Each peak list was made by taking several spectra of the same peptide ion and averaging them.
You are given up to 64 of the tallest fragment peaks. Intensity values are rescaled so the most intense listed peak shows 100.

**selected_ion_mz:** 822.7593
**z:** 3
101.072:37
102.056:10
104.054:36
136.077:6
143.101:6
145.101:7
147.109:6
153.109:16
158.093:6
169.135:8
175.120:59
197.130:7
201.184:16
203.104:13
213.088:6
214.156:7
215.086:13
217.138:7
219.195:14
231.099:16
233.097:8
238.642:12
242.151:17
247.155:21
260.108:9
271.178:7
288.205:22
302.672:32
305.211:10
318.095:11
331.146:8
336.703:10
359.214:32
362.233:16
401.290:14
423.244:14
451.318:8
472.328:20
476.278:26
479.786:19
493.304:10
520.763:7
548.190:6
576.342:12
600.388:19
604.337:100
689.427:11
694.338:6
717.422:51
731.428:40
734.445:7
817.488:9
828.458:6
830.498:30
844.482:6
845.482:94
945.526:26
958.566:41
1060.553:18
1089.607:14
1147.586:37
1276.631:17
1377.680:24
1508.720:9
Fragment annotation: 175.120 (y1) | 288.205 (y2) | 401.290 (y3) | 472.328 (y4) | 600.388 (y5) | 731.428 (y6) | 830.498 (y7) | 945.526 (y8) | 1060.553 (y9) | 1147.586 (y10) | 1276.631 (y11) | 1377.680 (y12) | 1508.720 (y13) | 362.233 (b1) | 476.278 (b2) | 604.337 (b3) | 717.422 (b4) | 845.482 (b5) | 958.566 (b6) | 1089.607 (b7) | 158.093 (y1-NH3) | 271.178 (y2-NH3) | 828.458 (b5-NH3) | 576.342 (a3) | 689.427 (a4) | 817.488 (a5) | 203.104 (int TE-CO) | 213.088 (int TE-H2O) | 214.156 (int QL-CO) | 215.086 (int MT-H2O) | 231.099 (int TE) | 233.097 (int MT) | 242.151 (int QL) | 260.108 (int MQ) | 318.095 (int SDD) | 331.146 (int MQA) | 101.072 (immonium Q) | 102.056 (immonium E) | 104.054 (immonium M) | 305.211 (whole tag)
Suggested sequence: [+304.2054]-GNQLQLMTESDDVMQALIR (almost certain, 99%)
Modified residues: an iTRAQ 8-plex tag on the N-terminus | Monoisotopic mass: 2465.2561 Da | Protein: Cardiolipin synthase A (clsA, P0A6H8) | Protein's organism: Escherichia coli

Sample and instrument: The biological material was derived from Escherichia coli. Peptide fragmentation: HCD.